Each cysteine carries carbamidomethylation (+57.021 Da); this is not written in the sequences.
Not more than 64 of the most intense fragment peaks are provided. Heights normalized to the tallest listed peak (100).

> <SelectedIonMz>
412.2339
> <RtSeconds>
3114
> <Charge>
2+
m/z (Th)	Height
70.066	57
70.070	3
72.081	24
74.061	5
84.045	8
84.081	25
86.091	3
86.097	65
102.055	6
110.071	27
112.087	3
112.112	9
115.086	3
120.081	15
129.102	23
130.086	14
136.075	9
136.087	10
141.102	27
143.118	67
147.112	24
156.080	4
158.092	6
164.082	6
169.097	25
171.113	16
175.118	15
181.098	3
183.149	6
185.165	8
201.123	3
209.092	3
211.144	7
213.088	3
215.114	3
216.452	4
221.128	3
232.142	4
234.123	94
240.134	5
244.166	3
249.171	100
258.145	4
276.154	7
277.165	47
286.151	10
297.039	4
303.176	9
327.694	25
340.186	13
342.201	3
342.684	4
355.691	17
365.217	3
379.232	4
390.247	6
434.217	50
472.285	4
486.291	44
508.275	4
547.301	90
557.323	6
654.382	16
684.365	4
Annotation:
  86.097 immonium L/I
  110.071 immonium H
  112.087 immonium R-NH3
  112.112 a1
  158.092 y1-NH3
  175.118 y1
  215.114 y2-NH3
  232.142 y2
  249.171 a2
  277.165 b2
  286.151 y3-NH3
  303.176 y3
  342.684 y6++
  390.247 b3
  434.217 y4
  547.301 y5
  684.365 y6
Proposed sequence: (+26)-LHIMAGR (probable, 85%) / something else (unlikely, 15%)
PTMs: an acetaldehyde adduct on the N-terminus; Calculated monoisotopic mass: 822.4534 Da; Cleavages seen: 6 of 6; Order not shown by the fragments: none

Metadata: Taxonomy: Homo sapiens. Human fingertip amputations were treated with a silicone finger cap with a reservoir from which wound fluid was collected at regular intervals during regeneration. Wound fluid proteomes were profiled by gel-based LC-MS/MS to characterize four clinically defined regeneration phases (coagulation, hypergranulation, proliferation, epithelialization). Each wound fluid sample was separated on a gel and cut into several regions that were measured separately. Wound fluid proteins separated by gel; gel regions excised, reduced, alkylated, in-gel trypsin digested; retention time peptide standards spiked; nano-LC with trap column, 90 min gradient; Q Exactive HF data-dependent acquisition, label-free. Sample conditions: material: wound fluid; clinical group: fingertip amputation wound; treatment: silicone finger cap. The digestion used trypsin. Instrument | Q Exactive HF.